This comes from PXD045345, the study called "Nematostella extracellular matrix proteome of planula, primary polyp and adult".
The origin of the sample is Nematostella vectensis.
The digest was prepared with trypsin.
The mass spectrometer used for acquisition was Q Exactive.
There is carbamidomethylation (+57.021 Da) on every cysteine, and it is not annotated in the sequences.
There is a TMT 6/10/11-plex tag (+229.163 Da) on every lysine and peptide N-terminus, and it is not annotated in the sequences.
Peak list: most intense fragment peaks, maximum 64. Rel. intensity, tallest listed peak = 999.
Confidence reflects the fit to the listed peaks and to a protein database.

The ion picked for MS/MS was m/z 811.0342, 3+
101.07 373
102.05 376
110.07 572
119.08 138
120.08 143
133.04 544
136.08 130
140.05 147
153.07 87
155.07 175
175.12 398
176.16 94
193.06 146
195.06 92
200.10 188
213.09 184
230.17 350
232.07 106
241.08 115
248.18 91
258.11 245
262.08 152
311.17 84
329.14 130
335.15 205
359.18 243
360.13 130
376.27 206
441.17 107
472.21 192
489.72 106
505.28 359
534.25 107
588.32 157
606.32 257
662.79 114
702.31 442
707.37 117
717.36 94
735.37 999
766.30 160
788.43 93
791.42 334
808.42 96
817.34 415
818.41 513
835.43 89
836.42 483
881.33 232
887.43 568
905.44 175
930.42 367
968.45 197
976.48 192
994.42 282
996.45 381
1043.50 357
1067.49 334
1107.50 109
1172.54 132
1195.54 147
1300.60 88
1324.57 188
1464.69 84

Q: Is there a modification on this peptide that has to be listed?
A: Yes, as follows: oxidation on M15.

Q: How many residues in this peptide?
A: It has 18 residues.

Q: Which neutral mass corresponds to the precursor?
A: By the relation M = (m/z − 1.00728) × 3, M is 2430.081 Da.

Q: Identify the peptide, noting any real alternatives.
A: SSTTETCAQELLDFM[Oxidation]HCR - high

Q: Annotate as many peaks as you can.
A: 735.37 b5 | 110.07 immonium H | 133.04 immonium C(cam) | 818.41 b6-H2O | 836.42 b6 | 702.31 y5-CH4SO | 817.34 y6-CH4SO | 175.12 y1 | 996.45 b7 | 102.05 immonium E | 101.07 immonium Q | 930.42 y7-CH4SO | 505.28 b3 | 1043.50 y8-CH4SO | 230.17 cleaved tag | 1067.49 b8 | 994.42 y7 | 606.32 b4 | 258.11 internal-QE | 881.33 y6 | 335.15 y2 | 968.45 a7 | 472.21 y3 | 200.10 internal-AQ | 1324.57 b10 | 766.30 y5 | 588.32 b4-H2O | 262.08 internal-TC | 1195.54 b9 | 120.08 immonium F | 1172.54 y9-CH4SO | 360.13 internal-CAQ | 329.14 internal-AQE | 707.37 a5 | 1107.50 y8 | 441.17 y6 2+ | 232.07 internal-CA | 808.42 a6 | 717.36 b5-H2O | 1300.60 y10-CH4SO

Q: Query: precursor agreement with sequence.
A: Referenced to the computed m/z of 811.0345, the error is -0.4 ppm.

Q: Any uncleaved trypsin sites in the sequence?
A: Missed sites: 0.